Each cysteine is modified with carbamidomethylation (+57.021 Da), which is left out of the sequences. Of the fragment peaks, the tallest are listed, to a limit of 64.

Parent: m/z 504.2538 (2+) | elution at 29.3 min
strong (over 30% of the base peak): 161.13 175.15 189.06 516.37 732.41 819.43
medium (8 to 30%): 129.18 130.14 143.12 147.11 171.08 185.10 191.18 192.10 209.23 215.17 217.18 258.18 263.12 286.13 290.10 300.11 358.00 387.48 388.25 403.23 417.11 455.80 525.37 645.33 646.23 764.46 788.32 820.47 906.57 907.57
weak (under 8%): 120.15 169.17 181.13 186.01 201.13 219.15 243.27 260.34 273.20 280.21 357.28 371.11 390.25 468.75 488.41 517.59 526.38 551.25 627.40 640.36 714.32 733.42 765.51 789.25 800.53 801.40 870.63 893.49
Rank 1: TSSSELLDR
Match confidence: 99%
Runners-up: -
Modified residues: none
Bond coverage: 8 of 8
Protein: Short-chain dehydrogenase/reductase SDR (MSMEI_5851, I7GFZ0)
Protein positions: 211-219
Species: Mycolicibacterium smegmatis
Peak assignments:
161.13  a(2)
171.08  b(2)-H2O
175.15  y(1)
189.06  b(2)
258.18  b(3)-H2O
273.20  y(2)-NH3
290.10  y(2)
403.23  y(3)
516.37  y(4)
627.40  y(5)-H2O
645.33  y(5)
646.23  y(5) iso1
714.32  y(6)-H2O
732.41  y(6)
733.42  y(6) iso1
801.40  y(7)-H2O
819.43  y(7)
820.47  y(7) iso1
906.57  y(8)
907.57  y(8) iso1

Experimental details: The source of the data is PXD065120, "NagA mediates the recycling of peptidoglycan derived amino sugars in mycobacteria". Sample source (organism): Mycolicibacterium smegmatis. Enzymatic digestion was performed using trypsin. Spectra from Orbitrap Fusion. Fragment masses are of low resolution, good to about 0.5 m/z.